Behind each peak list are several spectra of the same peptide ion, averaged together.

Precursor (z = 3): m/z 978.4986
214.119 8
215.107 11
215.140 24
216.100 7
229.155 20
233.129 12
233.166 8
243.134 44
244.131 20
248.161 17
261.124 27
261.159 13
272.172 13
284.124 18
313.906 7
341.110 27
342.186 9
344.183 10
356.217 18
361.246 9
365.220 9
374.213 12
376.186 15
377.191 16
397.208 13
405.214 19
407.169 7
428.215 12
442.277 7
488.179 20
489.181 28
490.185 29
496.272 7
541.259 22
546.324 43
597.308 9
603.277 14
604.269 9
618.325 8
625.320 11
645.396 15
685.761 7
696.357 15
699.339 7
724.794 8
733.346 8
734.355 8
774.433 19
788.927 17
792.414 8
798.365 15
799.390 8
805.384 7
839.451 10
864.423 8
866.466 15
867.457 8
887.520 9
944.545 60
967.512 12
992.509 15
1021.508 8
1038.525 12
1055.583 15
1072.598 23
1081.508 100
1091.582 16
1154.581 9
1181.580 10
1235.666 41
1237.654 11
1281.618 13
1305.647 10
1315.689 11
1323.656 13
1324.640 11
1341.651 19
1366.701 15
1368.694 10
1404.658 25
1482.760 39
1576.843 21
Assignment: LELPDGAGLTADSTPLM(ox)YQGLEVGQLTK
Match confidence: 0.80
Other possibilities: LELPDGAGLTADSTP(ox)LMYQGLEVGQLTK, 0.20
Annotation for the first candidate: 215.14 = a2, 243.13 = b2, 248.16 = y2, 356.22 = b3, 361.25 = y3, 428.22 = int(QGLE), 546.32 = y5, 618.33 = y11²⁺, 625.32 = b6, 645.40 = y6, 696.36 = b7, 774.43 = y7, 866.47 = b9, 867.46 = b9 13C, 887.52 = y8, 944.55 = y9, 967.51 = b10, 1055.58 = y10-NH3, 1072.60 = y10, 1235.67 = y11, 1323.66 = b14-H2O, 1324.64 = b14-H2O 13C, 1341.65 = b14

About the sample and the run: Sample species: Escherichia coli. Fragmented using HCD.